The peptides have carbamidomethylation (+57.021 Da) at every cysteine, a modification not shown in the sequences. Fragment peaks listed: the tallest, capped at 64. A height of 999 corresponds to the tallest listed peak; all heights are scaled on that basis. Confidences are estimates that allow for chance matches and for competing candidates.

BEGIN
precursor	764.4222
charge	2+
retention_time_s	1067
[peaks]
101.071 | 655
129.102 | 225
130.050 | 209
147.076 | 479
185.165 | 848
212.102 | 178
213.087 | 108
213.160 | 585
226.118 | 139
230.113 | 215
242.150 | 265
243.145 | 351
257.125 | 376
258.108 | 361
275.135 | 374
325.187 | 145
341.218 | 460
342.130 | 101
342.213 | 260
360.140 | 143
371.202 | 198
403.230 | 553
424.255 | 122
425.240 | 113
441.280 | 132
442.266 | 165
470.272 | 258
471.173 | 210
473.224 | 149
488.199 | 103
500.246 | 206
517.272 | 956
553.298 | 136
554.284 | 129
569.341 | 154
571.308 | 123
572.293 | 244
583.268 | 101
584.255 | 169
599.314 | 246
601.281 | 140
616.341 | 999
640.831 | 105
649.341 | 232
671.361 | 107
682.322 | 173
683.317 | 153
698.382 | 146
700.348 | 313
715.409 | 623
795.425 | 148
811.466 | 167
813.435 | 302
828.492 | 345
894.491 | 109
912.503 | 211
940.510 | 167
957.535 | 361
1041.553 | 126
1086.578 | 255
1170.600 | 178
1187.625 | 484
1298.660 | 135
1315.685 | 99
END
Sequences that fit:
1. VLQTEELVVNKQQ, high, 99%
Formula: C66H114N18O23
Theoretical neutral mass: 1526.8304 Da
Matched intensity: 87%
Backbone bonds with an ion: 11 of 12
Source protein: Semenogelin-2 (SEMG2, Q02383)
Organism: Homo sapiens
Measured neutral mass: 1526.830 Da
Termini: one end was not made by the enzyme
Identified fragments:
- immonium Q, 101.07
- y(1)-NH3, 130.05
- y(1), 147.08
- a(2), 185.17
- QT-H2O internal, 212.10
- b(2), 213.16
- QT internal, 230.11
- LQ internal, 242.15
- NK internal, 243.15
- y(2)-H2O, 257.13
- y(2)-NH3, 258.11
- y(2), 275.14
- b(3), 341.22
- TEE-H2O internal, 342.13
- VNK internal, 342.21
- TEE internal, 360.14
- NKQ internal, 371.20
- y(3), 403.23
- b(4)-H2O, 424.26
- b(4)-NH3, 425.24
- VVNK internal, 441.28
- b(4), 442.27
- VNKQ internal, 470.27
- TEEL internal, 473.22
- QTEE internal, 488.20
- y(4)-NH3, 500.25
- y(4), 517.27
- b(5)-H2O, 553.30
- b(5)-NH3, 554.28
- b(5), 571.31
- y(5)-NH3, 599.31
- y(5), 616.34
- y(11)-H2O++, 649.34
- b(6)-NH3, 683.32
- y(6)-NH3, 698.38
- b(6), 700.35
- y(6), 715.41
- b(7)-H2O, 795.43
- y(7)-NH3, 811.47
- b(7), 813.44
- y(7), 828.49
- b(8)-H2O, 894.49
- b(8), 912.50
- y(8)-NH3, 940.51
- y(8), 957.54
- y(9), 1086.58
- y(10)-NH3, 1170.60
- y(10), 1187.63
- y(11)-NH3, 1298.66
- y(11), 1315.69

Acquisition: Species of origin: Homo sapiens. The sample: material: sperm; extract: acid-extracted protamines, gel bands of protamine 1 and 2. The peptides come from proteins digested with chymotrypsin. These spectra were measured on Orbitrap Fusion Lumos.